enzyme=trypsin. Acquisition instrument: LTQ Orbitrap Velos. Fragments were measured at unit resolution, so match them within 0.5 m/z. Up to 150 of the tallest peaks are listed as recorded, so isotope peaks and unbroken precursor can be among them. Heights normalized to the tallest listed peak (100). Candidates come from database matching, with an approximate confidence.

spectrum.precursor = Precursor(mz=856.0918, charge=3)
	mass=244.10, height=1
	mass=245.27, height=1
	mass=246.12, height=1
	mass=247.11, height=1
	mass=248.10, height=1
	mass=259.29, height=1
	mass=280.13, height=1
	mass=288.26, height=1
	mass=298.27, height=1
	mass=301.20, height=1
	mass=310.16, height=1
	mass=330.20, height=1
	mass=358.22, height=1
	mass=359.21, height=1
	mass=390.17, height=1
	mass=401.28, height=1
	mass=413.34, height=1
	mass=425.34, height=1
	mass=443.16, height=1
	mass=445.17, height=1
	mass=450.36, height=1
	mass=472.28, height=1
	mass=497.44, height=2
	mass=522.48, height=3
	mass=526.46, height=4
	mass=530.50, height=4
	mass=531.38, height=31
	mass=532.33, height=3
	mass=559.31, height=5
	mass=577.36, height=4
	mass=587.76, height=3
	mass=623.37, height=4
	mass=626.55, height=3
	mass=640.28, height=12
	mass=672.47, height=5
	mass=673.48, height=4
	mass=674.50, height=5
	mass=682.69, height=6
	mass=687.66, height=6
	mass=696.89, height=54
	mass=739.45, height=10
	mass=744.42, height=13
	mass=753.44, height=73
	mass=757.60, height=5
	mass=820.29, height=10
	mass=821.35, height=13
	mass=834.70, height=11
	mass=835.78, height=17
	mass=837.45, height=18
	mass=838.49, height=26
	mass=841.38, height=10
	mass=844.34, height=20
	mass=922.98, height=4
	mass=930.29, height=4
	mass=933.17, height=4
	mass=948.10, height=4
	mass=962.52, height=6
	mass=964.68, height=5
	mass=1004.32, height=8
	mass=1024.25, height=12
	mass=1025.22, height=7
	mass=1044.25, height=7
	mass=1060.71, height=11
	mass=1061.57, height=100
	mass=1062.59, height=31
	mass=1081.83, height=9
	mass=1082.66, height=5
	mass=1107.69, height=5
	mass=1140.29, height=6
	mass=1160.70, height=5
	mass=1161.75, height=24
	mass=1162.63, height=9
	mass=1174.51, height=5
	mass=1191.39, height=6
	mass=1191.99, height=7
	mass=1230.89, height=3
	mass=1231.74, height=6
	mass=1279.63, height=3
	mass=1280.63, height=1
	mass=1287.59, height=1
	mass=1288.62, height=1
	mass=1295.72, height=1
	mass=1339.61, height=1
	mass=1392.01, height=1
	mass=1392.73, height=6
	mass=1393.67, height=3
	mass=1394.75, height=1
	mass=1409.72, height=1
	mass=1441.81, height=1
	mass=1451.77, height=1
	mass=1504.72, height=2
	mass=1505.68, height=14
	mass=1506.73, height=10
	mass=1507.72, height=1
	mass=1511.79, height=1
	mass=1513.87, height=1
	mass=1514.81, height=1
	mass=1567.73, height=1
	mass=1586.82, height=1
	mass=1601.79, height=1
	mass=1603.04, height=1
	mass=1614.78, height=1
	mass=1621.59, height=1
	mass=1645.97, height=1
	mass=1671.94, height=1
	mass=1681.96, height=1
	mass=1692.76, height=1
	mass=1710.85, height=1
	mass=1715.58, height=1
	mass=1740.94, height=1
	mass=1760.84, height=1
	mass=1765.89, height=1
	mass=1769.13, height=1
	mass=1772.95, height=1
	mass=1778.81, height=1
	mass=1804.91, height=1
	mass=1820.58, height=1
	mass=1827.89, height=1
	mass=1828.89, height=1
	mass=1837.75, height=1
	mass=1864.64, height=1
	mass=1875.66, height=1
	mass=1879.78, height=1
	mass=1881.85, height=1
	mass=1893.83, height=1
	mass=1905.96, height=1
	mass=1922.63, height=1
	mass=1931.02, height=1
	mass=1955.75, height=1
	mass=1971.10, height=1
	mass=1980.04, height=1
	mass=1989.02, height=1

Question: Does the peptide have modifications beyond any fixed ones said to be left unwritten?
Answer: Yes. Reportable: a heavy SILAC label on R1, oxidation on M5, carbamidomethylation on C8 and a heavy SILAC label on R20.

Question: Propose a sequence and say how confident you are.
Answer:
* R[Label:13C(6)15N(4)]VFIM[Oxidation]DSC[Carbamidomethyl]DELIPEYLNFIR[Label:13C(6)15N(4)]: 99%

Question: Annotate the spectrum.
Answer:
y8: 1061.57
b12^2: 753.44
b11^2: 696.89
y8 iso1: 1062.59
y8^2: 531.38
y13-H2O^2: 837.45
b12: 1505.68
b12-H2O^2: 744.42
b10^2: 640.28
b12 iso1: 1506.73
b16^2: 1004.32
b11: 1392.73
y7: 964.68
y9: 1174.51
y4: 559.31
y12-H2O^2: 757.60
y5: 672.47
b4: 526.46
y9^2: 587.76
b11 iso1: 1393.67
b10: 1279.63
b10 iso1: 1280.63

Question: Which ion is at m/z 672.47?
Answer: m/z: 672.47 | Ion: y5 | Description: the last 5 residues (LNFIR), charge 1+

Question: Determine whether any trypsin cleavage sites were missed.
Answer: No, none.

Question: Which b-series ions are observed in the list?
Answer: b4, b10, b11, b12 and b16.

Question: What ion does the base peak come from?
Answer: m/z 1061.57 is due to y8, that is, the last 8 residues (PEYLNFIR), charge 1+.